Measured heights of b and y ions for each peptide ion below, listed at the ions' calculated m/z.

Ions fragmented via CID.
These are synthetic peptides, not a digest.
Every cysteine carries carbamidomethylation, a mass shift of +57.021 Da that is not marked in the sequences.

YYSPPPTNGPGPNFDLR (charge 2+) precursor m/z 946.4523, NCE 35
288.203	3	y2
327.134	1	b2
403.230	1	y3
414.166	1	b3
458.238	1	y8++
511.219	1	b4
543.770	1	y10++
550.298	1	y4
594.294	1	y11++
608.271	1	b5
642.820	2	y12++
664.341	1	y5
691.347	7	y13++
705.324	1	b6
739.873	100	y14++
761.394	2	y6
783.389	25	y15++
806.372	1	b7
818.416	1	y7
915.468	6	y8
920.415	3	b8
972.490	6	y9
977.436	1	b9
1074.489	1	b10
1086.533	2	y10
1131.510	1	b11
1187.580	1	y11
1228.563	1	b12
1284.633	3	y12
1342.606	1	b13
1381.686	4	y13
1478.739	2	y14
1489.675	1	b14
1565.771	1	y15
1604.702	1	b15
1717.786	1	b16
1728.834	1	y16

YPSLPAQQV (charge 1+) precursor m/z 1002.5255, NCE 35
348.155	1	b3
374.203	2	y3
445.241	1	y4
461.239	2	b4
542.293	100	y5
558.292	1	b5
629.329	5	b6
655.377	13	y6
742.409	3	y7
757.388	18	b7
839.462	6	y8
885.446	21	b8

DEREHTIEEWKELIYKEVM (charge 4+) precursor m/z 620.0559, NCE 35
201.093	6	b3++
223.098	1	b5+++
245.077	1	b2
249.127	5	y2
256.781	1	b6+++
294.475	1	b7+++
334.143	11	b5++
335.167	1	y5++
337.489	1	b8+++
378.169	2	y3
380.504	1	b9+++
384.667	32	b6++
384.883	32	y9+++
391.709	4	y6++
401.178	2	b3
441.209	14	b7++
442.530	3	b10+++
448.252	3	y7++
485.228	3	b11+++
505.731	16	b8++
506.264	22	y4
512.773	13	y8++
528.243	20	b12+++
530.221	20	b4
532.937	10	y12+++
570.252	56	b9++
570.632	56	y13+++
576.820	8	y9++
603.632	21	b14+++
604.315	40	y14+++
650.001	7	y15+++
657.986	12	b15+++
663.291	23	b10++
667.279	24	b5
669.328	89	y5
669.860	89	y10++
700.685	10	b16+++
727.339	34	b11++
734.381	14	y11++
743.699	25	b17+++
768.327	8	b6
782.412	56	y6
791.860	13	b12++
798.903	100	y12++
848.402	23	b13++
855.445	38	y13++
881.411	7	b7
895.496	25	y7
904.944	20	b14++
905.968	9	y14++
974.498	1	y15++
986.476	9	b15++
1010.454	6	b8
1024.538	12	y8
1115.045	1	b17++
1139.496	6	b9
1152.633	1	y9
1164.579	1	b18++
1325.576	2	b10
1338.713	1	y10
1453.671	1	b11

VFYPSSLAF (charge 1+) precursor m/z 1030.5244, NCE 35
350.207	1	y3
410.207	2	b3
437.239	1	y4
507.260	1	b4
524.271	1	y5
594.292	6	b5
621.324	100	y6
681.324	13	b6
784.388	67	y7
794.408	73	b7
865.445	88	b8
931.456	1	y8

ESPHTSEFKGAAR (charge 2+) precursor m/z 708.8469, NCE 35
217.082	1	b2
246.156	1	y2
314.135	1	b3
317.193	1	y3
320.140	1	b6++
325.193	1	y6++
374.215	9	y4
433.230	5	y8++
451.194	2	b4
458.196	1	b8++
483.754	2	y9++
502.310	4	y5
522.243	1	b9++
550.754	1	b10++
552.241	17	b5
552.283	17	y10++
586.273	1	b11++
600.810	100	y11++
639.273	1	b6
644.326	23	y12++
649.378	11	y6
768.316	4	b7
778.421	7	y7
865.453	22	y8
915.384	2	b8
966.500	23	y9
1043.479	3	b9
1103.559	5	y10
1171.538	1	b11
1200.612	2	y11
1242.575	2	b12
1287.644	1	y12

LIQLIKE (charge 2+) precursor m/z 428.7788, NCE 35
148.060	24	y1
227.175	35	b2
276.155	20	y2
315.695	9	y5++
355.234	37	b3
355.252	37	b6++
372.237	2	y6++
389.239	12	y3
468.318	18	b4
502.324	26	y4
581.402	63	b5
630.382	100	y5
709.497	26	b6
743.466	3	y6

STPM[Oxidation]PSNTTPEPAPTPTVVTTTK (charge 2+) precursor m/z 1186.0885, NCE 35
349.208	1	y3
433.175	2	b4
450.256	5	y4
530.228	1	b5
549.324	7	y5
606.845	1	y12++
617.260	1	b6
648.393	2	y6
719.893	1	y14++
731.303	1	b7
770.417	1	y15++
820.941	1	y16++
832.351	1	b8
846.493	18	y8
933.398	3	b9
947.541	1	y9
1030.451	2	b10
1044.594	43	y10
1115.631	2	y11
1142.573	18	y22++
1159.494	20	b11
1212.683	59	y12
1256.546	1	b12
1327.583	5	b13
1341.726	2	y13
1424.636	1	b14
1438.779	100	y14
1525.684	1	b15
1539.826	26	y15
1622.737	1	b16
1640.874	28	y16
1723.784	2	b17
1754.917	2	y17
1822.853	2	b18
1921.921	2	b19
1939.002	5	y19

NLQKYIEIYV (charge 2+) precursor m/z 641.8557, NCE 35
228.134	3	b2
281.150	41	y2
324.179	1	b5++
356.193	4	b3
394.234	4	y3
445.243	5	b7++
484.288	5	b4
501.785	48	b8++
523.276	11	y4
528.292	5	y8++
583.316	100	b9++
584.834	3	y9++
636.360	1	y5
647.351	3	b5
760.435	20	b6
799.424	2	y6
889.478	23	b7
927.519	4	y7
1002.562	87	b8
1055.577	8	y8
1165.625	3	b9
1168.661	1	y9